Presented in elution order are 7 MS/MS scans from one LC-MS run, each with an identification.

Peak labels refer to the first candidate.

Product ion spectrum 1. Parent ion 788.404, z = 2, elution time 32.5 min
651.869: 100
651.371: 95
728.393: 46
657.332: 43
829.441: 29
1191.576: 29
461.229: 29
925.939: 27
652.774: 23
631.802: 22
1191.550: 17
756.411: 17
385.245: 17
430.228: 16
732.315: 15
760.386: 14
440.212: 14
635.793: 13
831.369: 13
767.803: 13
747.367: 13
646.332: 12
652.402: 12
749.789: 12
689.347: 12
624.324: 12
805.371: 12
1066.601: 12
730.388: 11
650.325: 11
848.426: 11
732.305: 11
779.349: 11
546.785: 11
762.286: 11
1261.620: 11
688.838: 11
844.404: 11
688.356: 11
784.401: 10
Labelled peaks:
- 385.245: b4
- 461.229: y5
- 631.802: y13++
- 688.356: y14++
- 728.393: y8
- 747.367: b7
- 756.411: prec-CH4SO++
- 829.441: y9
- 848.426: b8
- 1191.576: y12
Possible peptides:
1. SILASM[Oxidation]QTPAVGEAGK, probability 90%

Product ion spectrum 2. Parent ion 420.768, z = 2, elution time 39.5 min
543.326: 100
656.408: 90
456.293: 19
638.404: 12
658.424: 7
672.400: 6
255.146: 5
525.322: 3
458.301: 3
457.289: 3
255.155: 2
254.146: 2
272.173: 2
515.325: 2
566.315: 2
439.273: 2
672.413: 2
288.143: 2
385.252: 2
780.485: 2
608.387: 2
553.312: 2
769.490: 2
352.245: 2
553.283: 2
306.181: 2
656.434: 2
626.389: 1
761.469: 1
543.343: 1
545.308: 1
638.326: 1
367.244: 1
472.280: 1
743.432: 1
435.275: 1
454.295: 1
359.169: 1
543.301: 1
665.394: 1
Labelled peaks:
- 254.146: b3-H2O
- 255.146: y2-NH3
- 272.173: y2
- 367.244: y3-H2O
- 385.252: b4
- 439.273: y4-NH3
- 456.293: y4
Possible peptides:
1. GLTLALPR, probability 90%

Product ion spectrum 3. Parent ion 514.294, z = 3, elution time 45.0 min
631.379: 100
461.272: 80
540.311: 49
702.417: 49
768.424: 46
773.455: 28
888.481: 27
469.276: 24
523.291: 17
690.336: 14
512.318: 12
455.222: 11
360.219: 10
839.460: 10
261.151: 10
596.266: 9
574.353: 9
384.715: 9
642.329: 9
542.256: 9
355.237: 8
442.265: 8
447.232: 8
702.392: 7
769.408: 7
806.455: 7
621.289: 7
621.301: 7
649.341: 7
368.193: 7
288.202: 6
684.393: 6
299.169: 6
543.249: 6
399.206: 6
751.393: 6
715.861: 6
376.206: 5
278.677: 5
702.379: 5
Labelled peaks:
- 261.151: y2
- 278.677: y5-H2O++
- 299.169: internal-NAL
- 355.237: b3
- 360.219: y3
- 461.272: y4
- 469.276: b4
- 512.318: a5
- 523.291: b5-NH3
- 540.311: b5
- 574.353: y5
- 631.379: y6
- 649.341: y13-NH3++
- 684.393: y7-H2O
- 702.417: y7
- 751.393: b7-NH3
- 768.424: b7
- 773.455: y8
- 839.460: b8
- 888.481: y9
Possible peptides:
1. LIQNALDAAGITVNK, probability 99%

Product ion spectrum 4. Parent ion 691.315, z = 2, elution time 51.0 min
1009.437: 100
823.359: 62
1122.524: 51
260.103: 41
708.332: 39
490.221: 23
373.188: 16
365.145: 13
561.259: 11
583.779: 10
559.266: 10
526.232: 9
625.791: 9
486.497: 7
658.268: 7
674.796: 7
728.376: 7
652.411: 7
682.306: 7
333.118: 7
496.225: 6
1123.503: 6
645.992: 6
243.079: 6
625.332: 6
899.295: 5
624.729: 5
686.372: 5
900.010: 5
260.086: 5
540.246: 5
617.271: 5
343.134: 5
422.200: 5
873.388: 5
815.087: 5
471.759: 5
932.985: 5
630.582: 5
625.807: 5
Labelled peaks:
- 243.079: b2-NH3
- 260.103: b2
- 373.188: b3
- 490.221: y4
- 496.225: y8-H2O++
- 559.266: b4
- 561.259: y5
- 617.271: y10-NH3++
- 625.791: y10++
- 682.306: prec-H2O++
- 708.332: y6
- 823.359: y7
- 1009.437: y8
- 1122.524: y9
Possible peptides:
1. MQLWDFAGEER, probability 99%

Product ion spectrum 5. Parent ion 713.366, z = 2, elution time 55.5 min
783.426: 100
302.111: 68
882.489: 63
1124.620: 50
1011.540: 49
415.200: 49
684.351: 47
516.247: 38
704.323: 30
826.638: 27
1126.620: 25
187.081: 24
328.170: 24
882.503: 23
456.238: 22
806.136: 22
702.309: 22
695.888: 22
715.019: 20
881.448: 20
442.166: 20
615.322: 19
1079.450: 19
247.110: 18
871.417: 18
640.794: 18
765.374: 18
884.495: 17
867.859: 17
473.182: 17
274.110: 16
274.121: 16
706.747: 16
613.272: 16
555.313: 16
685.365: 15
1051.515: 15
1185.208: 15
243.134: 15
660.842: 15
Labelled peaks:
- 243.134: internal-LE
- 274.121: a2
- 302.111: b2
- 415.200: b3
- 456.238: y4
- 555.313: y5
- 684.351: y6
- 783.426: y7
- 871.417: b7
- 882.489: y8
- 1011.540: y9
- 1124.620: y10
Possible peptides:
1. DWLEVVEVPDPK, probability 99%

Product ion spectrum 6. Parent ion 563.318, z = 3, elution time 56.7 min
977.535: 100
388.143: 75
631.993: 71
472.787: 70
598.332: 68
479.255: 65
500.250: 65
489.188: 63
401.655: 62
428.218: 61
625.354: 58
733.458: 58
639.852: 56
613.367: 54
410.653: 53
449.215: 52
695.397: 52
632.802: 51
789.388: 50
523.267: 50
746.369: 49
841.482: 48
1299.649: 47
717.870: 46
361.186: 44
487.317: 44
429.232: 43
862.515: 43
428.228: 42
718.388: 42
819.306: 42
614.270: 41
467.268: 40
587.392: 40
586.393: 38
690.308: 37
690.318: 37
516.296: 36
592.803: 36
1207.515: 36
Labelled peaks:
- 361.186: internal-FVN
- 428.228: b4
- 487.317: y4
- 586.393: y5
- 592.803: b11-NH3++
- 598.332: b6
- 733.458: y6
- 862.515: y7
- 977.535: y8
Possible peptides:
1. KNANIGIDEFVNILK, probability 99%

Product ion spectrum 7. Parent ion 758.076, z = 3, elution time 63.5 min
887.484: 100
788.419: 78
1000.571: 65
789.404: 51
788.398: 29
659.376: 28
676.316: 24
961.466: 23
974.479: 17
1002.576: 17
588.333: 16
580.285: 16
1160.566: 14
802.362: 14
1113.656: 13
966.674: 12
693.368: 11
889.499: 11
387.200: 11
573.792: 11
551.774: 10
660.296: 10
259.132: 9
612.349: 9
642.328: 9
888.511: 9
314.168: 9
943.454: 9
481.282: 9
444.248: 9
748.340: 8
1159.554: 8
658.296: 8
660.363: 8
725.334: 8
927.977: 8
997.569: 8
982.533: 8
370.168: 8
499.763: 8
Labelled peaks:
- 444.248: y9++
- 588.333: y6
- 659.376: y7
- 676.316: b6
- 788.419: y8
- 789.404: b7
- 887.484: y9
- 974.479: b9
- 1000.571: y10
- 1113.656: y11
- 1159.554: b11
Possible peptides:
1. IIMC[Carbamidomethyl]SALGQQGLLVEAIEAGAK, probability 90%

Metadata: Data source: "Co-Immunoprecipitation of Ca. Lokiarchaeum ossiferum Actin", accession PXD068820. Sampled organism(s): Candidatus Lokiarchaeum ossiferum. The sample: material: formaldehyde-crosslinked cell lysate; treatment: IgG beads (control); extract: immunoprecipitation, on-bead digest. Protein digestion was performed with trypsin. Instrument used: timsTOF HT.